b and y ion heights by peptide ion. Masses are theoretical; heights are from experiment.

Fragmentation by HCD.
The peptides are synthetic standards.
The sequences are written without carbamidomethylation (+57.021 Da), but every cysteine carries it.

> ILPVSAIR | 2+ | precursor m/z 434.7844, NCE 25
321.700, int 1.00 (y6++);
642.393, int 0.57 (y6);
446.272, int 0.16 (y4);
227.175, int 0.12 (b2);
545.341, int 0.05 (y5);
378.242, int 0.03 (y7++);
359.240, int 0.01 (y3);
175.119, int 0.01 (y1);
755.477, int 0.01 (y7);
288.203, int 0.01 (y2);
324.228, int 0.01 (b3)

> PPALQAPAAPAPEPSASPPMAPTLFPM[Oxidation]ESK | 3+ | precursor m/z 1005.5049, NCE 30
731.359, int 1.00 (y13++);
817.457, int 0.59 (b9);
985.547, int 0.54 (b11);
607.276, int 0.41 (y5);
1211.642, int 0.40 (b13);
1065.529, int 0.30 (y9);
1461.712, int 0.26 (y13);
578.330, int 0.21 (b6);
746.420, int 0.18 (b8);
1553.796, int 0.14 (b17);
754.344, int 0.12 (y6);
507.293, int 0.11 (b5);
1364.659, int 0.09 (y12);
1136.566, int 0.08 (y10);
682.833, int 0.08 (y12++);
379.234, int 0.07 (b4);
902.436, int 0.07 (y17++);
634.307, int 0.04 (y11++);
234.145, int 0.04 (y2);
147.113, int 0.03 (y1);
1267.606, int 0.03 (y11);
1548.744, int 0.03 (y14);
266.150, int 0.03 (b3);
533.268, int 0.03 (y9++);
867.428, int 0.03 (y7)

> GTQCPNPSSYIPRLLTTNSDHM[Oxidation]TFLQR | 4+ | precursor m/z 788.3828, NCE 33
831.757, int 1.00 (y21+++);
1247.131, int 0.70 (y21++);
447.166, int 0.43 (b4);
287.135, int 0.37 (b3);
902.122, int 0.37 (y23+++);
869.771, int 0.32 (y22+++);
811.413, int 0.29 (y6);
474.740, int 0.26 (y7++);
175.119, int 0.25 (y1);
664.378, int 0.24 (y5);
973.499, int 0.21 (y16++);
159.076, int 0.19 (b2);
948.472, int 0.18 (y7);
955.465, int 0.15 (y24+++);
1198.605, int 0.14 (y20++);
950.118, int 0.13 (b25+++);
1155.089, int 0.12 (y19++);
563.330, int 0.11 (y4);
1111.573, int 0.11 (y18++);
799.406, int 0.11 (y20+++);
770.395, int 0.10 (y19+++);
1030.041, int 0.09 (y17++);
1304.153, int 0.08 (y22++);
649.335, int 0.08 (y16+++);
416.262, int 0.08 (y3);
303.178, int 0.07 (y2);
575.769, int 0.06 (y9++);
1150.531, int 0.05 (y9);
741.384, int 0.05 (y18+++);
992.804, int 0.04 (b26+++);
733.838, int 0.04 (y12++);
687.030, int 0.04 (y17+++);
924.973, int 0.04 (y15++);
842.927, int 0.04 (b15++);
683.314, int 0.03 (y11++)

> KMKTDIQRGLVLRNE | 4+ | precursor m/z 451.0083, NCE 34
707.394, int 1.00 (y12++);
531.289, int 0.94 (y4);
542.815, int 0.92 (y9++);
599.357, int 0.85 (y10++);
656.870, int 0.49 (y11++);
418.204, int 0.37 (y3);
558.310, int 0.33 (y14+++);
630.357, int 0.24 (y5);
771.442, int 0.23 (y13++);
260.143, int 0.19 (b2);
514.630, int 0.17 (y13+++);
586.334, int 0.17 (b10++);
478.785, int 0.16 (y8++);
148.060, int 0.14 (y1);
302.660, int 0.06 (b5++);
800.462, int 0.06 (y7);
635.869, int 0.05 (b11++);
529.792, int 0.05 (b9++);
438.249, int 0.05 (y11+++);
262.103, int 0.04 (y2);
266.148, int 0.03 (y4++);
315.682, int 0.03 (y5++);
388.238, int 0.03 (b3);
353.531, int 0.02 (b9+++);
391.225, int 0.02 (b10+++);
489.285, int 0.01 (b4);
334.524, int 0.01 (b8+++)

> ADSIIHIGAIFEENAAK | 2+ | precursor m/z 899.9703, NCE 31
1049.526, int 1.00 (y10);
650.338, int 0.57 (y12++);
637.330, int 0.55 (b6);
1299.669, int 0.51 (y12);
750.414, int 0.48 (b7);
1162.610, int 0.44 (y11);
387.187, int 0.25 (b4);
806.938, int 0.24 (y15++);
808.384, int 0.19 (y7);
274.103, int 0.17 (b3);
807.436, int 0.15 (b8);
147.113, int 0.15 (y1);
991.557, int 0.14 (b10);
992.505, int 0.13 (y9);
500.271, int 0.13 (b5);
706.880, int 0.13 (y13++);
218.150, int 0.12 (y2);
403.230, int 0.12 (y4);
1412.753, int 0.12 (y13);
791.399, int 0.12 (b15++);
921.468, int 0.11 (y8);
532.273, int 0.10 (y5);
289.187, int 0.10 (y3);
878.473, int 0.09 (b9);
1267.668, int 0.08 (b12);
661.315, int 0.07 (y6);
1396.711, int 0.07 (b13);
755.880, int 0.03 (b14++);
1510.754, int 0.03 (b14);
634.338, int 0.03 (b12++);
1581.791, int 0.03 (b15);
1138.625, int 0.03 (b11);
864.452, int 0.02 (y16++);
1652.828, int 0.02 (b16)

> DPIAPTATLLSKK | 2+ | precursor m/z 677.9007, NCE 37
958.593, int 1.00 (y9);
326.171, int 0.61 (b3);
1029.630, int 0.40 (y10);
213.087, int 0.40 (b2);
397.208, int 0.31 (b4);
475.324, int 0.13 (y4);
362.240, int 0.12 (y3);
861.540, int 0.11 (y8);
760.493, int 0.10 (y7);
479.800, int 0.09 (y9++);
689.456, int 0.08 (y6);
1142.714, int 0.07 (y11);
588.408, int 0.07 (y5);
147.113, int 0.05 (y1);
515.319, int 0.04 (y10++);
275.208, int 0.04 (y2);
620.387, int 0.01 (y12++);
494.261, int 0.01 (b5)

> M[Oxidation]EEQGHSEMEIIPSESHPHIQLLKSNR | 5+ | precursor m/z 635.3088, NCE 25
581.648, int 1.00 (y15+++);
871.968, int 0.38 (y15++);
619.343, int 0.22 (y16+++);
602.716, int 0.20 (b10++);
603.359, int 0.15 (y10++);
659.258, int 0.10 (b11++);
277.085, int 0.07 (b2);
823.442, int 0.06 (y14++);
472.674, int 0.05 (b8++);
477.272, int 0.05 (y12+++);
538.195, int 0.04 (b9++);
1204.425, int 0.03 (b10);
657.037, int 0.03 (y17+++);
504.289, int 0.03 (y4);
700.052, int 0.03 (y18+++);
743.732, int 0.03 (y19+++);
364.637, int 0.03 (b6++);
406.128, int 0.03 (b3);
715.405, int 0.02 (y12++);
1317.509, int 0.02 (b11);
928.510, int 0.02 (y16++);
175.119, int 0.02 (y1);
376.194, int 0.02 (y3);
779.926, int 0.01 (y13++);
1430.593, int 0.01 (b12);
402.575, int 0.01 (y10+++);
408.153, int 0.01 (b7++);
549.297, int 0.01 (y14+++);
486.303, int 0.01 (y8++);
448.262, int 0.01 (y11+++);
429.761, int 0.01 (y7++)

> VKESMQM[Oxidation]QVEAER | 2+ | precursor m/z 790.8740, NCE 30
741.340, int 1.00 (y12++);
1224.535, int 0.85 (y10);
1353.577, int 0.75 (y11);
228.171, int 0.60 (b2);
1006.462, int 0.57 (y8);
878.404, int 0.50 (y7);
357.213, int 0.50 (b3);
504.241, int 0.47 (y4);
375.199, int 0.41 (y3);
731.368, int 0.37 (y6);
1137.503, int 0.29 (y9);
175.119, int 0.28 (y1);
603.310, int 0.25 (y5);
575.286, int 0.10 (b5)

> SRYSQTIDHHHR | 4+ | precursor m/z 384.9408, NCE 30
293.651, int 1.00 (y4++);
449.237, int 0.96 (y3);
312.178, int 0.81 (y2);
175.119, int 0.77 (y1);
244.140, int 0.73 (b2);
407.204, int 0.47 (b3);
351.165, int 0.46 (y5++);
586.296, int 0.45 (y4);
458.231, int 0.43 (y7++);
494.236, int 0.41 (b4);
701.323, int 0.39 (y5);
225.122, int 0.37 (y3++);
407.707, int 0.35 (y6++);
476.230, int 0.17 (b8++);
622.294, int 0.17 (b5)

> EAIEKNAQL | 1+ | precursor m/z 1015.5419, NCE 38
201.087, int 1.00 (b2);
314.171, int 0.30 (b3);
685.352, int 0.18 (b6);
443.214, int 0.16 (b4);
573.336, int 0.10 (y5);
756.389, int 0.10 (b7);
260.160, int 0.09 (y2)